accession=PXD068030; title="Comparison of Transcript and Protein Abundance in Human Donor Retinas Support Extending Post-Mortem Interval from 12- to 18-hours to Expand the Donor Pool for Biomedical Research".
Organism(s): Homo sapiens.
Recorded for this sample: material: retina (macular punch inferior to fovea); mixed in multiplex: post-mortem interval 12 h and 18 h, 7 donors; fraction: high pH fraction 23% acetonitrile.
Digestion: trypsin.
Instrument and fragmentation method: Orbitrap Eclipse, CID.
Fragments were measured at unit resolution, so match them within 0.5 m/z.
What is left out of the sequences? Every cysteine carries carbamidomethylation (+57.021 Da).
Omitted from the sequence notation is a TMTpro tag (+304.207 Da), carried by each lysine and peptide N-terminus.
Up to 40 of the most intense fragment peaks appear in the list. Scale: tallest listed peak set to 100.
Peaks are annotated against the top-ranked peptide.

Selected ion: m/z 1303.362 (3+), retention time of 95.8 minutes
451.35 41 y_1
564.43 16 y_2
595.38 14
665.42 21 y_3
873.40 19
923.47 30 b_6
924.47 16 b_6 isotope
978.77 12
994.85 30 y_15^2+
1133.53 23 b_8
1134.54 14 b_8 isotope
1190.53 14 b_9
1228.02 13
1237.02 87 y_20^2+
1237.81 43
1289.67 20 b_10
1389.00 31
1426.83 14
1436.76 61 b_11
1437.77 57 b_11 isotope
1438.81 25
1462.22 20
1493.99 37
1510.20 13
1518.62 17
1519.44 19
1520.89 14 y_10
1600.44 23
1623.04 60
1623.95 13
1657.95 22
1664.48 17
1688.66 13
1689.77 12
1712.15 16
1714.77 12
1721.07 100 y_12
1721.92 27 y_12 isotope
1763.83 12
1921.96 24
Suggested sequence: ETN[Deamidated]GSEPLGVFPTQGTPVASLDLEQEQLTIK
Probability: 0.80
Alternatives: -
Neutral mass: 3907.064 Da